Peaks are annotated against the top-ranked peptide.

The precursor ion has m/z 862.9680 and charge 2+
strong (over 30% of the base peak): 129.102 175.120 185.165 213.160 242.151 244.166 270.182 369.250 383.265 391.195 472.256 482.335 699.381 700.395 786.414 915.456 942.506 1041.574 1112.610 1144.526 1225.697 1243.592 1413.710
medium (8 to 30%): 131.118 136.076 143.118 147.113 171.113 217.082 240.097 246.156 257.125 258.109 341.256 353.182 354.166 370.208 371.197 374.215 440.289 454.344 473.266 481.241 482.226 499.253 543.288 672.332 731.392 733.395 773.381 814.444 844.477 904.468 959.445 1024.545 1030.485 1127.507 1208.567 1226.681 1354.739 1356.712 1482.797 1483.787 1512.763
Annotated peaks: 175.12 y1 +R, 246.16 y2 +A, 374.22 y3 +Q, 699.38 y6 +PEV, 786.41 y7 +S, 915.46 y8 +E, 1030.49 y9 +D, 1144.53 y10 +N, 1243.59 y11 +V, 1413.71 y13 +GL, 1512.76 y14 +V, 213.16 b2 +VL, 369.25 b4 +VG, 482.34 b5 +L, 1127.51 y10-NH3, 185.17 a2, 341.26 a4, 454.34 a5, 270.18 internal LVG, 383.27 internal LVGL
Ranking:
* VLVGLVNDESPEVQAR	99%
Formula: C74H125N21O26; Precursor error: +6.4 ppm; Explained intensity: 43%; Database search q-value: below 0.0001; Protein: TELO2-interacting protein 1 homolog (Tti1, Q91V83); Protein positions: 335-350; Organism: Mus musculus; Measured neutral mass: 1723.921 Da; Residues whose order the peaks leave open: V1-L2, P11-V13

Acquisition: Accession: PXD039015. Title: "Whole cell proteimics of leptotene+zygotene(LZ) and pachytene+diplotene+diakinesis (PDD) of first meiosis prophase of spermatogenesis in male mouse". Derived from Mus musculus. Proteolytic enzyme: trypsin. Fragmentation by HCD; spectra measured on Q Exactive Plus.